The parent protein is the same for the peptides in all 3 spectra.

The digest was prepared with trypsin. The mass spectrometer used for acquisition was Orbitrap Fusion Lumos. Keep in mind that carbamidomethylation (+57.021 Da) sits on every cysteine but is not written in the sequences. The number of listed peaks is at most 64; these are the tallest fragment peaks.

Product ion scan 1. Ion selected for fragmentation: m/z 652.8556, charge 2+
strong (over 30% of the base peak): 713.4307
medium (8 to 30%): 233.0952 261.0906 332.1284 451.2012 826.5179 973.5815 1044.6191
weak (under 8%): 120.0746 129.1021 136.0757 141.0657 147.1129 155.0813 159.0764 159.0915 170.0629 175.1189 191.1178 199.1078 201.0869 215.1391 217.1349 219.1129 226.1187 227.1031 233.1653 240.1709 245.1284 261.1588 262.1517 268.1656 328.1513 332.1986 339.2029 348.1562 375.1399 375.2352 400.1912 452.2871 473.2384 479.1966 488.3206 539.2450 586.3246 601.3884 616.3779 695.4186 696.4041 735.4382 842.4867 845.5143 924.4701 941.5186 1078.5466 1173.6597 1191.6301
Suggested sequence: MEAFIPQILSR
P(correct): 0.99
Marked peaks: 175.1189 is y1; 191.1178 is AF-CO internal; 201.0869 is EA internal; 219.1129 is AF internal; 226.1187 is PQ internal; 233.0952 is a2; 233.1653 is FI-CO internal; 261.0906 is b2; 261.1588 is FI internal; 262.1517 is y2; 332.1284 is b3; 332.1986 is AFI internal; 339.2029 is IPQ internal; 348.1562 is EAF internal; 375.2352 is y3; 451.2012 is a4; 452.2871 is IPQI internal; 479.1966 is b4; 488.3206 is y4; 616.3779 is y5; 695.4186 is y6-H2O; 696.4041 is y6-NH3; 713.4307 is y6; 826.5179 is y7; 973.5815 is y8; 1044.6191 is y9; 1173.6597 is y10

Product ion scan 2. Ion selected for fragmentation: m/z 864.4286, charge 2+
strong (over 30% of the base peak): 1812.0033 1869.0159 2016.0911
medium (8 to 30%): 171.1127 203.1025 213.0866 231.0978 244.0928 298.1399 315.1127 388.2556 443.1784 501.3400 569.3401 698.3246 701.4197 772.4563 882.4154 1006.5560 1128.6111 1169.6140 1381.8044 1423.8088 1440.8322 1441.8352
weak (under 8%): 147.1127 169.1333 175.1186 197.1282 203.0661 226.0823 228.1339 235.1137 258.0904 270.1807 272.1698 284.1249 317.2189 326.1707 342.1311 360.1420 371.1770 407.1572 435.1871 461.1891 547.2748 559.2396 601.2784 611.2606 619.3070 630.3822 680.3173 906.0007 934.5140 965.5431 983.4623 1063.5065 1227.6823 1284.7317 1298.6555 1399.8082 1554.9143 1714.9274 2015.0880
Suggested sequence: DSLNEYAYAAELAGLK
P(correct): 0.99
Marked peaks: 147.1127 is y1; 203.0661 is b2; 298.1399 is b3-H2O; 317.2189 is y3; 388.2556 is y4; 501.3400 is y5; 559.2396 is b5; 630.3822 is y6; 701.4197 is y7; 772.4563 is y8; 1006.5560 is y10; 1169.6140 is y11; 1298.6555 is y12

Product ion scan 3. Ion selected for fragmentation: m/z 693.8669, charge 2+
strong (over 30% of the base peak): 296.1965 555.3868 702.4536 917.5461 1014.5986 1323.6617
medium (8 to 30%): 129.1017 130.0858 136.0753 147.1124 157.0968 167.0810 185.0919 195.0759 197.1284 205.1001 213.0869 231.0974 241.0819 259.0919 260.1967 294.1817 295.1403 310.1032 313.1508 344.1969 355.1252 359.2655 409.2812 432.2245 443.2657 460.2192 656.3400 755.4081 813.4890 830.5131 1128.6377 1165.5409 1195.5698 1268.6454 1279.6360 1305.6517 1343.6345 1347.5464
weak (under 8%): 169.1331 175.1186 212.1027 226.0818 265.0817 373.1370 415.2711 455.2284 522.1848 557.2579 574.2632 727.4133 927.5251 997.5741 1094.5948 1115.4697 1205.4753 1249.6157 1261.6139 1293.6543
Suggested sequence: EENPSQFPVVIK
P(correct): 0.99
Marked peaks: 129.1017 is y1-H2O; 130.0858 is y1-NH3; 147.1124 is y1; 157.0968 is PS-CO internal; 167.0810 is PS-H2O internal; 169.1331 is PV-CO internal; 185.0919 is PS internal; 197.1284 is PV internal; 212.1027 is NP internal; 231.0974 is a2; 241.0819 is b2-H2O; 259.0919 is b2; 260.1967 is y2; 295.1403 is PSQ-H2O internal; 296.1965 is PVV internal; 313.1508 is PSQ internal; 344.1969 is FPV internal; 355.1252 is b3-H2O; 359.2655 is y3; 373.1370 is b3; 409.2812 is PVVI internal; 443.2657 is FPVV internal; 460.2192 is PSQF internal; 555.3868 is y5; 656.3400 is PSQFPV internal; 702.4536 is y6; 813.4890 is y7-NH3; 830.5131 is y7; 917.5461 is y8; 997.5741 is y9-NH3; 1014.5986 is y9; 1128.6377 is y10

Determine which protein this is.
Insulin-degrading enzyme (g.37646, A0A1B6FWC7, Cuerna arida).

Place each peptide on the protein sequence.
EENPSQFPVVIK (526-537), DSLNEYAYAAELAGLK (587-602), MEAFIPQILSR (697-707).

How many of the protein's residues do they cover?
Together they cover 39 out of 740 residues (5%).